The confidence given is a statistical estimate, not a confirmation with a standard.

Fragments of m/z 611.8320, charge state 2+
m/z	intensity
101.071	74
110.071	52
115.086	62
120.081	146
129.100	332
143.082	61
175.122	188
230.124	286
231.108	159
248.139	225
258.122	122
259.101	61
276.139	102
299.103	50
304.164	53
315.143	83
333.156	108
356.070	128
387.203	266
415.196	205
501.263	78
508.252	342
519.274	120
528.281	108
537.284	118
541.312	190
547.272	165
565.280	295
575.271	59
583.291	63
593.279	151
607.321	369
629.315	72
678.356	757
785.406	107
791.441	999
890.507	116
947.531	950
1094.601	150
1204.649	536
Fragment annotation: 175.122 (y_1); 304.164 (y_2); 508.252 (y_4); 607.321 (y_5); 678.356 (y_6); 791.441 (y_7); 890.507 (y_8); 947.531 (y_9); 1094.601 (y_10); 333.156 (b_3); 258.122 (b_2-H2O); 315.143 (b_3-H2O); 415.196 (b_4-NH3); 528.281 (b_5-NH3); 101.071 (a_1); 248.139 (a_2); 120.081 (imm F)
Assignment: QFGVLAVGFER
Confidence: almost certain, 99%
Elemental formula: C57H87N15O15
Mass error: -0.9 ppm
Bonds covered: 9 of 10
Precursor neutral mass: 1221.649 Da

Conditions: Peptides were produced with trypsin as the protease.